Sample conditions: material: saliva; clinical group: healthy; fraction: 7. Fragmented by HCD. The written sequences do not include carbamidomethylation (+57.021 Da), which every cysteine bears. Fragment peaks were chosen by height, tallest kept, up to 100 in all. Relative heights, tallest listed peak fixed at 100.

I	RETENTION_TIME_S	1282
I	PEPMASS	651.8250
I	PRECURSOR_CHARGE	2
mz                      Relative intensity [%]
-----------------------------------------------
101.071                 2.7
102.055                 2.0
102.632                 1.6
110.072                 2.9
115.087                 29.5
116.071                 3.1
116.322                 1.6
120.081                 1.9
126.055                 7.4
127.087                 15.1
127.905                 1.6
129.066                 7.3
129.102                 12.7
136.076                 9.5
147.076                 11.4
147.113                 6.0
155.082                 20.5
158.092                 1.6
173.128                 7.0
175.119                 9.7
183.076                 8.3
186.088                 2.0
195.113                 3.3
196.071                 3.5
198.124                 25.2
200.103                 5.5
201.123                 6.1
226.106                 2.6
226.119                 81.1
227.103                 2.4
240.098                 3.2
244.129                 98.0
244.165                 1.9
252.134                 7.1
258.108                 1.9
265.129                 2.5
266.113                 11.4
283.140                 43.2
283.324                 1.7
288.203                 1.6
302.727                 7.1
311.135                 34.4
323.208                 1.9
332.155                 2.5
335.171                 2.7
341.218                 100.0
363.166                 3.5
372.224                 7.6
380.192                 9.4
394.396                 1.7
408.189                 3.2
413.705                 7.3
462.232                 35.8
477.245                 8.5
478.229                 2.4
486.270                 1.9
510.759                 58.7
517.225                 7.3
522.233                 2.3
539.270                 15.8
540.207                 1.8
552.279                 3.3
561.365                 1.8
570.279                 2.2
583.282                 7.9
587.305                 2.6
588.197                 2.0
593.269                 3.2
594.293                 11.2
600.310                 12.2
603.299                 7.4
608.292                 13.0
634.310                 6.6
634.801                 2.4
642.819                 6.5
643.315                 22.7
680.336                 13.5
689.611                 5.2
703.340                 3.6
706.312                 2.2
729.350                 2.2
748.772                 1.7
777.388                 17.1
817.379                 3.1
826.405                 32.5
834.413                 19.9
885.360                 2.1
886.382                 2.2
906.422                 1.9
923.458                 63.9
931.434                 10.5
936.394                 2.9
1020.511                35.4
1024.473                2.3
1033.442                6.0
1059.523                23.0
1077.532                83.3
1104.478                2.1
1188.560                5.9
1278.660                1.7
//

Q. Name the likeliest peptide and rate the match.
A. PQGPPPQ[Deamidated]GGNKPQ (confidence 0.99)

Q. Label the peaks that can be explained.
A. 101.071 (imm(Q)) | 127.087 (internal-GP-CO) | 129.066 (y1-H2O) | 147.076 (y1) | 155.082 (internal-GP) | 158.092 (internal-QG-CO) | 186.088 (internal-QG) | 195.113 (internal-PP) | 198.124 (a2) | 226.119 (b2) | 227.103 (y2-NH3) | 244.129 (y2) | 252.134 (internal-GPP) | 265.129 (b3-H2O) | 266.113 (b3-NH3) | 283.140 (b3) | 363.166 (b4-NH3) | 372.224 (y3) | 380.192 (b4) | 413.705 (y8(2+)) | 462.232 (y9(2+)) | 477.245 (b5) | 478.229 (internal-PPPQ[Deamidated]G) | 486.270 (y4) | 510.759 (y10(2+)) | 539.270 (y11(2+)) | 570.279 (b12-NH3(2+)) | 583.282 (y6-NH3) | 600.310 (y6) | 603.299 (y12(2+)) | 642.819 (precursor-H2O(2+)) | 643.315 (precursor-NH3(2+)) | 703.340 (b7) | 729.350 (y7) | 817.379 (b9) | 826.405 (y8) | 906.422 (y9-NH3) | 923.458 (y9) | 931.434 (b10) | 1020.511 (y10) | 1059.523 (b11) | 1077.532 (y11) | 1188.560 (y12-NH3)

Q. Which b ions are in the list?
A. b2, b3, b4, b5, b7, b9, b10 and b11.

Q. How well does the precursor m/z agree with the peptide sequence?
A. We calculate m/z 651.8255, so the error is -0.7 ppm.

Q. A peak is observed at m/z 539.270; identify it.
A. The ion y11(2+) accounts for m/z 539.270: the last 11 residues (GPPPQGGNKPQ), charge 2+.